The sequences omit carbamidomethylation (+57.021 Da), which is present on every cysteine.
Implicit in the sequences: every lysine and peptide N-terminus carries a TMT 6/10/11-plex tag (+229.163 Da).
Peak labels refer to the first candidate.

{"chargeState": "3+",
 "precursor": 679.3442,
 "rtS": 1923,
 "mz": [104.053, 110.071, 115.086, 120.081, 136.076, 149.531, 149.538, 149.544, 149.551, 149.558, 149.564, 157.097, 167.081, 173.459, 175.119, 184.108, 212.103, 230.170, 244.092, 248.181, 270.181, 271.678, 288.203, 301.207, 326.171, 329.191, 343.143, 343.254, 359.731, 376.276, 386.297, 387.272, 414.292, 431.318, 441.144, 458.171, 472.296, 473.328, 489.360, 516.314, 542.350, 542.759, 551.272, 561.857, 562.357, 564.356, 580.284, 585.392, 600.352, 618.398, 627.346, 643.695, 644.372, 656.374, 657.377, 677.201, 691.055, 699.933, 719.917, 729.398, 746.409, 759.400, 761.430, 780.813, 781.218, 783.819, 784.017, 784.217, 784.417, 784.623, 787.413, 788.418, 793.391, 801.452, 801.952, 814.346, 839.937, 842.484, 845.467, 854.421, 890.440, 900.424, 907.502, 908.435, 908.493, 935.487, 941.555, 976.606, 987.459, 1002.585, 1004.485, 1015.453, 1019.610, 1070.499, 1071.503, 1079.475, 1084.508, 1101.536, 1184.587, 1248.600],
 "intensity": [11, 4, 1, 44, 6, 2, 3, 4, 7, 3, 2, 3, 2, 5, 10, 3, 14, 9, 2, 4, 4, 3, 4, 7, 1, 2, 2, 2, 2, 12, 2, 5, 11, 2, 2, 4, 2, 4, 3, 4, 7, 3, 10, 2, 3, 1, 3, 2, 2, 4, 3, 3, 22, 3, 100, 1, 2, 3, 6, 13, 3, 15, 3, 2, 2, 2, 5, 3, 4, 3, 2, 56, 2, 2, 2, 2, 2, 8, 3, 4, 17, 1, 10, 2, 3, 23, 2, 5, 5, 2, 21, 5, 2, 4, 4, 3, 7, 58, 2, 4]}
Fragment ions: 175.119: y1; 288.203: y2; 387.272: y3; 516.314: y4; 644.372: y5; 759.400: y6; 890.440: y7; 1004.485: y8; 1101.536: y9; 551.272: y9++; 1248.600: y10; 301.207: b1; 414.292: b2; 542.350: b3; 657.377: b4; 788.418: b5; 935.487: b6; 627.346: y5-NH3; 987.459: y8-NH3; 1084.508: y9-NH3; 542.759: y9-NH3++; 386.297: a2; 184.108: PN-CO internal; 212.103: PN internal; 244.092: QD internal; 343.143: PNM internal; 458.171: PNMD internal; 104.053: M immonium; 120.081: F immonium; 230.170: whole tag
Candidate: AIQDMFPNMDQEVIR
Confidence: confident, 99%
Mods: only the fixed ones
Elemental formula: C85[13C]4H143N22[15N]O27S2
Calculated mass: 2035.0070 Da
Mass error: +1.9 ppm
Matched intensity: 68%
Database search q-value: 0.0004
From protein: Toll-interacting protein (TOLLIP, Q9H0E2)
Species: Homo sapiens
Precursor neutral mass: 2035.011 Da

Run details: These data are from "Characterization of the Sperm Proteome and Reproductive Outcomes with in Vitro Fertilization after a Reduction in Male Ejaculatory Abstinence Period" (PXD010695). The analysed material came from Homo sapiens. Sample details: material: sperm from semen; clinical group: normal. Digestion enzyme: trypsin. Acquisition: HCD on Orbitrap Fusion.